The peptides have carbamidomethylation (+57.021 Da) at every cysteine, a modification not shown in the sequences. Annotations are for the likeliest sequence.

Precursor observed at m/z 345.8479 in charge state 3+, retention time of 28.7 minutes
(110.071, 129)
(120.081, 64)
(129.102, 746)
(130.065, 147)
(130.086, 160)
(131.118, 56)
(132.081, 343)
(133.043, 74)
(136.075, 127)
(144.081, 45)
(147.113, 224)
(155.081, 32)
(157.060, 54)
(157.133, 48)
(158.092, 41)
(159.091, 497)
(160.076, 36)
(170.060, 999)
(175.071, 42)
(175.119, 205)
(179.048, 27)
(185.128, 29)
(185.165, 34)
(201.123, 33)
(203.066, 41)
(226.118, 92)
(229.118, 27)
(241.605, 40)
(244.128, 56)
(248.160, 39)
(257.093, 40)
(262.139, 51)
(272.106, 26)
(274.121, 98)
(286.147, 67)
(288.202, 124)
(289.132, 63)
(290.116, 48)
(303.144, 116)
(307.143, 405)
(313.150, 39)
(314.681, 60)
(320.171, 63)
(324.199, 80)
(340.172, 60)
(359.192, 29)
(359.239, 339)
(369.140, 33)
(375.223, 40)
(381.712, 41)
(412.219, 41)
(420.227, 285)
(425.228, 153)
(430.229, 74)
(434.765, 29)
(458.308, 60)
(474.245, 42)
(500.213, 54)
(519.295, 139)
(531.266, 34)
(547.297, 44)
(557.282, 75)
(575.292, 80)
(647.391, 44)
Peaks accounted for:
mz,ion
147.113,y1 +K
307.143,y2 +C
420.227,y3 +I
519.295,y4 +V
647.391,y5 +K
324.199,y5²⁺
381.712,y6²⁺ +D
425.228,y7²⁺ +S
274.121,b2 +WS
129.102,y1-H2O
130.086,y1-NH3
289.132,y2-H2O
290.116,y2-NH3
500.213,b4-NH3
340.172,parent-NH3³⁺
430.229,int SDKV
133.043,immonium C(cam)
159.091,immonium W
Leading candidate: WSDKVICK
Confidence: high, 99%
Next best: nothing close
Modifications: only the fixed ones
Monoisotopic mass: 1034.5219 Da
Precursor mass error: -0.0 ppm
Intensity explained: 43%
From protein: Sushi repeat-containing protein SRPX (SRPX, P78539)
Position in protein: 109-116
Species: Homo sapiens
Residues the ladder does not order: none

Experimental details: Species sampled: Homo sapiens. The sample: method: strong cation exchange fractionation; extract: strong cation exchange peptide fraction; fraction: SCX fraction X. The peptides come from proteins digested with trypsin. Fragmentation was done with HCD.